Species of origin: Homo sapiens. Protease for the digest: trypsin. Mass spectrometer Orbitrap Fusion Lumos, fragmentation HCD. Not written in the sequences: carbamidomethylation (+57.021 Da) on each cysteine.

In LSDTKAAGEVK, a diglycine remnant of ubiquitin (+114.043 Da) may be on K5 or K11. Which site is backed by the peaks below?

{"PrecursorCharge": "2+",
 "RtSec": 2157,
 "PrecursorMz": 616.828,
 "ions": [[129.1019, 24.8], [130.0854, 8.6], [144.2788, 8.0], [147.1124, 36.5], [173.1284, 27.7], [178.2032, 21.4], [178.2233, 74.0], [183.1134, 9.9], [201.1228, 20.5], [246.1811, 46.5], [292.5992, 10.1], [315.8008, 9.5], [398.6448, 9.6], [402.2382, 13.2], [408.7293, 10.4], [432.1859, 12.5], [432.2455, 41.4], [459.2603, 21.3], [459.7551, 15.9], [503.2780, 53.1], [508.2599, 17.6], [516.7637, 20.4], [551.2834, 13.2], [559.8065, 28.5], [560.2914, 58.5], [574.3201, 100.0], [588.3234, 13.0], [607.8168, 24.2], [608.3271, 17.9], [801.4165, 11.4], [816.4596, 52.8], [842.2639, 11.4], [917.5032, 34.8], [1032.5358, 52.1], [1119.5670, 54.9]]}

Ion evidence (y2 at 246.1811, y5 at 503.2780 and y6 at 574.3201) fits K5, not K11. The modification is on K5: LSDTK(+114.04)AAGEVK.

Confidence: 99%
Fragment matches: 574.3201 [y6]; 560.2914 [y10^2+]; 1119.5670 [y10]; 503.2780 [y5]; 816.4596 [y7]; 1032.5358 [y9]; 246.1811 [y2]; 432.2455 [y4]; 147.1124 [y1]; 917.5032 [y8]; 173.1284 [a2]; 129.1019 [y1-H2O]; 607.8168 [precursor-H2O^2+]; 459.2603 [y8^2+]; 201.1228 [b2]; 516.7637 [y9^2+]; 508.2599 [y9-NH3^2+]; 551.2834 [y10-H2O^2+]; 801.4165 [b7]; 408.7293 [y7^2+]; 183.1134 [b2-H2O]; 130.0854 [y1-NH3]